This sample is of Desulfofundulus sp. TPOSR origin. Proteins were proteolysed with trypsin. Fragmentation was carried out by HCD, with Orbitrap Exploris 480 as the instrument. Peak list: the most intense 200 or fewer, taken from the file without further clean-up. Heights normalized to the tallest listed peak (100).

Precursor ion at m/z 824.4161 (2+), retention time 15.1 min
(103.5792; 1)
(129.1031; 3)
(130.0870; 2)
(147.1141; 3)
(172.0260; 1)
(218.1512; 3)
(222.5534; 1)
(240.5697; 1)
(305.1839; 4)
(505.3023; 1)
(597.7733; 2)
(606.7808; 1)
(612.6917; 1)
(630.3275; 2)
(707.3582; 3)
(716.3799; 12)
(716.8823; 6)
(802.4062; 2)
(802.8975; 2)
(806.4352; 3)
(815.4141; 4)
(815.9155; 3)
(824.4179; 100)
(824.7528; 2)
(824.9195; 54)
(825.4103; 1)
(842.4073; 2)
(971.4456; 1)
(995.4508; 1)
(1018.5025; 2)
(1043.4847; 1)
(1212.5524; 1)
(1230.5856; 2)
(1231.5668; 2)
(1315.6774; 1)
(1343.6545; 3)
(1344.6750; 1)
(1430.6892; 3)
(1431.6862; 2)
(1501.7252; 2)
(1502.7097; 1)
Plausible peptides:
1) TDGSIRPDEATSLSAK (secure)
Mods: none; Formula: C67H114N20O28; Calculated mass: 1646.8111 Da; Mass error: +3.9 ppm; Intensity explained: 90%; Backbone bonds with an ion: 8 of 15; From protein: DNA-directed RNA polymerase subunit alpha (rpoA, A0A1M6GAI9); Protein positions: 200-215; Neutral mass: 1646.818 Da
Peak identities:
mz,ion
129.1031,y1-H2O
130.0870,y1-NH3
147.1141,y1
218.1512,y2
305.1839,y3
505.3023,y5
606.7808,b12-H2O²⁺
630.3275,b6
716.3799,y14²⁺
716.8823,y14²⁺ isotope
806.4352,y8
815.4141,p-H2O²⁺
815.9155,p-H2O²⁺ isotope
824.4179,p²⁺
824.9195,p²⁺ isotope
842.4073,b8
971.4456,b9
1018.5025,y10
1212.5524,b12-H2O
1343.6545,b13
1430.6892,b14
1431.6862,b14 isotope
1501.7252,b15